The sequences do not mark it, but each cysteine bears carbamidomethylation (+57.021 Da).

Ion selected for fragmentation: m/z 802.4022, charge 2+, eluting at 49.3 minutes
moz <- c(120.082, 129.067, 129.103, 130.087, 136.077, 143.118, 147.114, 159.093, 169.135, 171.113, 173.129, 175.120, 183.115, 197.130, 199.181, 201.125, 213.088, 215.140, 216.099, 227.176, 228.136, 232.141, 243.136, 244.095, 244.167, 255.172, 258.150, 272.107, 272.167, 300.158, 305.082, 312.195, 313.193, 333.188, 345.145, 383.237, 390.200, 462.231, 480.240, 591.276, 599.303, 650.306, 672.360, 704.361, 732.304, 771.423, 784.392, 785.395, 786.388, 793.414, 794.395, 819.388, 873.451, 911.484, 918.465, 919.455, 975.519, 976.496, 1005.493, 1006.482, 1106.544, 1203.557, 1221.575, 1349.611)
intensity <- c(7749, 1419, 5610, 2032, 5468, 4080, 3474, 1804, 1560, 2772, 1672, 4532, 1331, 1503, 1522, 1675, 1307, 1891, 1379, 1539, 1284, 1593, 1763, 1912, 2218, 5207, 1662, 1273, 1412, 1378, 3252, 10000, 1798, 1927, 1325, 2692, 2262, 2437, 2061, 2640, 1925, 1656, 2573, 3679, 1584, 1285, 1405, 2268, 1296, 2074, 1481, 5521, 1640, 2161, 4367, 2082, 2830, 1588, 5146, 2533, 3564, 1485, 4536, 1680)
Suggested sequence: [Formyl]-ILGADTSVDLEETGR [0.85] or other [0.15]
Modified residues: formylation on the N-terminus | Formula: C66H110N18O28 | Theoretical neutral mass: 1602.7737 Da | Intensity explained: 49% | Cleavages seen: 13 of 14 | Source protein: ATP synthase F(1) complex subunit alpha, mitochondrial (ATP5F1A, P25705) | Position in protein: 59-73 | Protein's organism: Homo sapiens | Order not fixed by the main ion series: I1-L2
Fragment assignments:
175.120	y1
232.141	y2
333.188	y3
462.231	y4
591.276	y5
704.361	y6
819.388	y7
918.465	y8
1005.493	y9
1106.544	y10
1221.575	y11
1349.611	y13
255.172	b2
312.195	b3
599.303	b6
785.395	b8
1203.557	y11-18
480.240	b5-18
227.176	a2
129.067	internal-GA
143.118	internal-LG-28
171.113	internal-LG
215.140	internal-LE-28
243.136	internal-LE
244.095	internal-GAD
345.145	internal-GADT

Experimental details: Sample origin: Homo sapiens. Sample details: material: kidney biopsy, formalin-fixed paraffin-embedded; clinical group: focal segmental glomerulosclerosis (children). The digest was prepared with trypsin. Acquired on Q Exactive HF with HCD.